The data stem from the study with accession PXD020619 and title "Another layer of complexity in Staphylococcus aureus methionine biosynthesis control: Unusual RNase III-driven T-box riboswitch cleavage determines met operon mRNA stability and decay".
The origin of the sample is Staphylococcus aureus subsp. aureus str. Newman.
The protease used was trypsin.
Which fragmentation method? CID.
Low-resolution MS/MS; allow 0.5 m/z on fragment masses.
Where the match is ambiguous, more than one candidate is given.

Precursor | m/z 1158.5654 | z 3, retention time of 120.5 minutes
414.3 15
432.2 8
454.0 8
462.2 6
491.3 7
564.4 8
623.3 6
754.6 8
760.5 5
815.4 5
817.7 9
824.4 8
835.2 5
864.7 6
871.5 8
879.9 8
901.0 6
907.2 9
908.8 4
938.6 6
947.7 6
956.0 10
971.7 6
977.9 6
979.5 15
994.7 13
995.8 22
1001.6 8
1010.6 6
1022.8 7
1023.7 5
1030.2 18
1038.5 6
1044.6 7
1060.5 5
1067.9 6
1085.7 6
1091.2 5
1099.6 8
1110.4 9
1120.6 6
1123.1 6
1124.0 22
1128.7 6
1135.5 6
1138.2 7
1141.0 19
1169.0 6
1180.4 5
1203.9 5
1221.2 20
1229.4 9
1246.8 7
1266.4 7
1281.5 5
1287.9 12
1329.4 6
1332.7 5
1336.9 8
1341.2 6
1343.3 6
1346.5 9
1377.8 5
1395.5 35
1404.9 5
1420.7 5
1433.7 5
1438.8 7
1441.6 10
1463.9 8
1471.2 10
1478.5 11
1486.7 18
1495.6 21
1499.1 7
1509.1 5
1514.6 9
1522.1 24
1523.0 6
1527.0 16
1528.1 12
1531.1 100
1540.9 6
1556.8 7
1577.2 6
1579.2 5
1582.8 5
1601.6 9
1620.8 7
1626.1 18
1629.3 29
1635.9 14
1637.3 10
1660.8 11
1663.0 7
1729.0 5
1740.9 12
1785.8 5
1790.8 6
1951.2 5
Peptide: [Delta:H(2)C(2)]-TIVFNTNHQELDGSETVVSGASC[Carbamidomethyl]TTNSLAPVAK
Probability correct: 35%
Explained peaks:
* 414.3 = y4
* 907.2 = b16(2+)
* 1001.6 = y10
* 1287.9 = b24(2+)
* 1395.5 = b26(2+)
* 1420.7 = b12-18
* 1463.9 = y15
* 1478.5 = b13-17
* 1486.7 = b28-17(2+) or b28-18(2+)
* 1495.6 = b13 or b28(2+)
* 1522.1 = b29-18(2+) or b29-17(2+)
* 1531.1 = b29(2+)
* 1579.2 = b30(2+)
* 1582.8 = b14
* 1629.3 = b31(2+)